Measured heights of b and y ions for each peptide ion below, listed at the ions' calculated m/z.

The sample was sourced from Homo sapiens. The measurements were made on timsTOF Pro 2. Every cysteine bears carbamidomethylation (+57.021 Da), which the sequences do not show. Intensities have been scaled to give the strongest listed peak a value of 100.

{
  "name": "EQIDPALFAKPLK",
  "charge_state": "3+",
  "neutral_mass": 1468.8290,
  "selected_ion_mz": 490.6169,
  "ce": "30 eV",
  "peaks": [
  {"x": 550.329, "int": 100, "label": "y10^2"},
  {"x": 703.450, "int": 67, "label": "y6"},
  {"x": 408.771, "int": 54, "label": "y7^2"},
  {"x": 492.816, "int": 50, "label": "y9^2"},
  {"x": 444.289, "int": 50, "label": "y8^2"},
  {"x": 258.108, "int": 46, "label": "b2"},
  {"x": 357.250, "int": 44, "label": "y3"},
  {"x": 816.534, "int": 41, "label": "y7"},
  {"x": 887.571, "int": 40, "label": "y8"},
  {"x": 556.382, "int": 34, "label": "y5"},
  {"x": 583.272, "int": 31, "label": "b5"},
  {"x": 984.624, "int": 31, "label": "y9"},
  {"x": 654.309, "int": 29, "label": "b6"},
  {"x": 260.197, "int": 25, "label": "y2"},
  {"x": 485.345, "int": 22, "label": "y4"},
  {"x": 1099.651, "int": 20, "label": "y10"}
]
}

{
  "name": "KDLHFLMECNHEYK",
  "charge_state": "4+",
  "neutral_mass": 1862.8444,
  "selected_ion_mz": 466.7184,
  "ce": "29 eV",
  "peaks": [
  {"x": 377.716, "int": 100, "label": "b6^2"},
  {"x": 494.272, "int": 86, "label": "b4"},
  {"x": 555.721, "int": 74, "label": "y8^2"},
  {"x": 310.176, "int": 69, "label": "y2"},
  {"x": 576.278, "int": 61, "label": "y4"},
  {"x": 357.213, "int": 53, "label": "b3"},
  {"x": 850.351, "int": 49, "label": "y6"},
  {"x": 641.341, "int": 43, "label": "b5"},
  {"x": 979.394, "int": 40, "label": "y7"},
  {"x": 1110.434, "int": 39, "label": "y8"},
  {"x": 1174.538, "int": 33, "label": "b9"},
  {"x": 220.113, "int": 27, "label": "y3^2"}
]
}

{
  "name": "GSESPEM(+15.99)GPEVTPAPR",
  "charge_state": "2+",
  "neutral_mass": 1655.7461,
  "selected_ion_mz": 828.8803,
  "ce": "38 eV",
  "peaks": [
  {"x": 440.262, "int": 100, "label": "y4"},
  {"x": 274.103, "int": 51, "label": "b3"},
  {"x": 734.266, "int": 48, "label": "b7"},
  {"x": 361.135, "int": 42, "label": "b4"},
  {"x": 1070.530, "int": 33, "label": "y10"},
  {"x": 640.378, "int": 32, "label": "y6"},
  {"x": 1116.451, "int": 24, "label": "b11"},
  {"x": 791.288, "int": 23, "label": "b8"},
  {"x": 541.309, "int": 23, "label": "y5"},
  {"x": 1199.573, "int": 21, "label": "y11"},
  {"x": 866.473, "int": 19, "label": "y8"},
  {"x": 587.231, "int": 18, "label": "b6"},
  {"x": 923.495, "int": 10, "label": "y9"},
  {"x": 769.420, "int": 9, "label": "y7"},
  {"x": 1017.383, "int": 3, "label": "b10"}
]
}

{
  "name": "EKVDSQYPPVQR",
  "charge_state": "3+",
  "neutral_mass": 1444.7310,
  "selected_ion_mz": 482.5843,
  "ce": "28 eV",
  "peaks": [
  {"x": 596.352, "int": 100, "label": "y5"},
  {"x": 499.299, "int": 71, "label": "y4"},
  {"x": 687.331, "int": 71, "label": "b6"},
  {"x": 759.415, "int": 48, "label": "y6"},
  {"x": 344.169, "int": 46, "label": "b6^2"},
  {"x": 298.679, "int": 45, "label": "y5^2"},
  {"x": 250.153, "int": 41, "label": "y4^2"},
  {"x": 559.272, "int": 36, "label": "b5"},
  {"x": 357.213, "int": 24, "label": "b3"},
  {"x": 850.394, "int": 24, "label": "b7"},
  {"x": 402.246, "int": 21, "label": "y3"}
]
}

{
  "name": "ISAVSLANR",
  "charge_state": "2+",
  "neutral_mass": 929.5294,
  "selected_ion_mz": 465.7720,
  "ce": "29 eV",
  "peaks": [
  {"x": 817.453, "int": 100, "label": "y8"},
  {"x": 730.421, "int": 100, "label": "y7"},
  {"x": 560.315, "int": 68, "label": "y5"},
  {"x": 360.199, "int": 49, "label": "y3"},
  {"x": 473.283, "int": 25, "label": "y4"},
  {"x": 642.382, "int": 23, "label": "b7"},
  {"x": 272.160, "int": 21, "label": "b3"},
  {"x": 659.383, "int": 20, "label": "y6"},
  {"x": 756.425, "int": 20, "label": "b8"},
  {"x": 289.162, "int": 18, "label": "y2"}
]
}

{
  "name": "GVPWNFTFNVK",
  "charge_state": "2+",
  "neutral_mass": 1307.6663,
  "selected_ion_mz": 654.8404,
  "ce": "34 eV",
  "peaks": [
  {"x": 869.452, "int": 100, "label": "y7"},
  {"x": 554.272, "int": 99, "label": "b5"},
  {"x": 1152.584, "int": 91, "label": "y9"},
  {"x": 507.293, "int": 85, "label": "y4"},
  {"x": 802.388, "int": 73, "label": "b7"},
  {"x": 1055.531, "int": 66, "label": "y8"},
  {"x": 755.409, "int": 45, "label": "y6"},
  {"x": 608.340, "int": 44, "label": "y5"}
]
}

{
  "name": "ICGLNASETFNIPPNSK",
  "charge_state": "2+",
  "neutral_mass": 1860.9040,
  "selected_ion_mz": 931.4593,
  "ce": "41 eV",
  "peaks": [
  {"x": 542.293, "int": 100, "label": "y5"},
  {"x": 274.122, "int": 95, "label": "b2"},
  {"x": 629.308, "int": 66, "label": "b6"},
  {"x": 445.241, "int": 58, "label": "y4"},
  {"x": 1017.536, "int": 51, "label": "y9"},
  {"x": 444.228, "int": 47, "label": "b4"},
  {"x": 1207.541, "int": 42, "label": "b11"},
  {"x": 655.377, "int": 29, "label": "y6"},
  {"x": 1417.678, "int": 25, "label": "b13"},
  {"x": 769.420, "int": 20, "label": "y7"},
  {"x": 845.382, "int": 18, "label": "b8"},
  {"x": 1320.625, "int": 12, "label": "b12"}
]
}

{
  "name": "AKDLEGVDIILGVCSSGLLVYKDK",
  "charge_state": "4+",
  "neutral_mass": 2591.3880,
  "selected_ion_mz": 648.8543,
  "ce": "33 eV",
  "peaks": [
  {"x": 713.374, "int": 100, "label": "y13^2"},
  {"x": 684.863, "int": 86, "label": "y12^2"},
  {"x": 557.293, "int": 69, "label": "b5"},
  {"x": 828.410, "int": 60, "label": "b8"},
  {"x": 914.480, "int": 57, "label": "b18^2"},
  {"x": 428.250, "int": 52, "label": "b4"},
  {"x": 614.314, "int": 51, "label": "b6"},
  {"x": 584.335, "int": 47, "label": "b11^2"},
  {"x": 414.709, "int": 47, "label": "b8^2"},
  {"x": 769.916, "int": 45, "label": "y14^2"},
  {"x": 555.314, "int": 42, "label": "y10^2"},
  {"x": 785.911, "int": 41, "label": "b15^2"},
  {"x": 941.494, "int": 39, "label": "b9"},
  {"x": 1054.578, "int": 38, "label": "b10"},
  {"x": 652.366, "int": 37, "label": "y5"},
  {"x": 765.451, "int": 36, "label": "y6"},
  {"x": 635.329, "int": 34, "label": "y11^2"},
  {"x": 713.383, "int": 32, "label": "b7"},
  {"x": 1269.651, "int": 32, "label": "y11"},
  {"x": 826.458, "int": 31, "label": "y15^2"},
  {"x": 553.298, "int": 29, "label": "y4"},
  {"x": 829.427, "int": 29, "label": "b16^2"},
  {"x": 1018.558, "int": 29, "label": "y19^2"},
  {"x": 1109.620, "int": 27, "label": "y10"},
  {"x": 612.845, "int": 24, "label": "b12^2"}
]
}

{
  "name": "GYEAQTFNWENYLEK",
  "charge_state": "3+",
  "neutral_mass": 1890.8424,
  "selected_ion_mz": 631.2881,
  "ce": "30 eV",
  "peaks": [
  {"x": 666.346, "int": 100, "label": "y5"},
  {"x": 1097.469, "int": 71, "label": "b9"},
  {"x": 549.230, "int": 63, "label": "b5"},
  {"x": 981.468, "int": 48, "label": "y7"},
  {"x": 795.388, "int": 46, "label": "y6"},
  {"x": 552.303, "int": 45, "label": "y4"},
  {"x": 1095.510, "int": 24, "label": "y8"}
]
}

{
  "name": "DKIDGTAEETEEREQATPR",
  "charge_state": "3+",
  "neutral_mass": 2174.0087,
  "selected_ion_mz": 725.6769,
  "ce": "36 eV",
  "peaks": [
  {"x": 244.129, "int": 100, "label": "b2"},
  {"x": 357.213, "int": 93, "label": "b3"},
  {"x": 429.233, "int": 92, "label": "y7^2"},
  {"x": 630.309, "int": 90, "label": "b6"},
  {"x": 737.842, "int": 86, "label": "y12^2"},
  {"x": 572.315, "int": 81, "label": "y5"},
  {"x": 701.358, "int": 79, "label": "y6"},
  {"x": 773.361, "int": 73, "label": "y13^2"},
  {"x": 966.451, "int": 72, "label": "y17^2"},
  {"x": 373.219, "int": 66, "label": "y3"},
  {"x": 673.321, "int": 65, "label": "y11^2"},
  {"x": 852.395, "int": 63, "label": "y15^2"},
  {"x": 909.909, "int": 63, "label": "y16^2"},
  {"x": 701.346, "int": 57, "label": "b7"},
  {"x": 472.240, "int": 37, "label": "b4"},
  {"x": 830.389, "int": 29, "label": "b8"}
]
}

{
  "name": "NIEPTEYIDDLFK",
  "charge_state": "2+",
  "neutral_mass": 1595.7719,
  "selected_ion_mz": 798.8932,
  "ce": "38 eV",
  "peaks": [
  {"x": 357.177, "int": 100, "label": "b3"},
  {"x": 522.292, "int": 39, "label": "y4"},
  {"x": 294.181, "int": 33, "label": "y2"},
  {"x": 1240.610, "int": 29, "label": "y10"},
  {"x": 1369.652, "int": 26, "label": "y11"},
  {"x": 637.319, "int": 25, "label": "y5"},
  {"x": 1143.557, "int": 23, "label": "y9"},
  {"x": 913.467, "int": 22, "label": "y7"},
  {"x": 228.134, "int": 20, "label": "b2"},
  {"x": 555.277, "int": 20, "label": "b5"},
  {"x": 1190.521, "int": 19, "label": "b10"},
  {"x": 1042.509, "int": 13, "label": "y8"},
  {"x": 750.403, "int": 6, "label": "y6"}
]
}